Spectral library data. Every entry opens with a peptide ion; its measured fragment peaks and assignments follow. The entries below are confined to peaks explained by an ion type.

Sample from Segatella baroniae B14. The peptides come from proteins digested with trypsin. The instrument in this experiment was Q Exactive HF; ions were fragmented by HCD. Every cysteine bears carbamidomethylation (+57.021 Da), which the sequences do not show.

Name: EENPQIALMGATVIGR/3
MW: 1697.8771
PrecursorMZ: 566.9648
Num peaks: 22
173.128 8 int TV-CO
175.119 15 y1
201.123 10 int TV
226.119 22 int PQ
339.202 10 int PQI
345.224 21 y3
410.238 8 int PQIA
444.292 15 y4
545.340 32 y5
580.239 11 b5-H2O
598.248 12 b5
616.378 16 y6
655.389 12 y7-H2O
673.399 100 y7
693.324 11 b6-H2O
711.324 10 b6
765.347 8 b7-NH3
782.365 22 b7
804.438 48 y8
895.448 10 b8
917.522 19 y9
988.568 9 y10
Confidence in the match: 0.99

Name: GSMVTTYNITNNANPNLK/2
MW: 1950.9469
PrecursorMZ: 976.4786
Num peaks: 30
136.076 5 Y immonium
212.102 12 int NP
258.090 36 b3-H2O
260.196 6 y2
276.100 19 b3
325.185 11 int PNL
347.175 8 a4
374.238 6 y3
375.169 10 b4
454.266 10 y4-NH3
471.292 100 y4
476.215 8 b5
559.254 10 b6-H2O
568.312 7 y5-NH3
585.336 28 y5
656.374 14 y6
722.315 7 b7-H2O
770.416 15 y7
884.458 25 y8
968.476 11 y9-NH3
985.504 80 y9
1098.589 31 y10
1195.603 10 y11-NH3
1212.629 57 y11
1358.672 8 y12-NH3
1375.695 42 y12
1459.716 6 y13-NH3
1476.742 33 y13
1560.776 8 y14-NH3
1577.789 41 y14
Confidence in the match: 0.99

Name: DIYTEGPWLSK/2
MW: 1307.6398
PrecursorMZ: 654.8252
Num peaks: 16
129.102 12 y1-H2O
130.086 7 y1-NH3
136.076 100 Y immonium
147.113 13 y1
201.123 82 a2
229.118 22 b2
234.145 10 y2
237.123 11 int YT-CO
247.107 6 int YT-H2O
265.118 7 int YT
347.229 8 y3
630.361 8 y5
687.383 25 y6
816.424 16 y7
917.472 21 y8
1080.535 18 y9
Confidence in the match: 0.99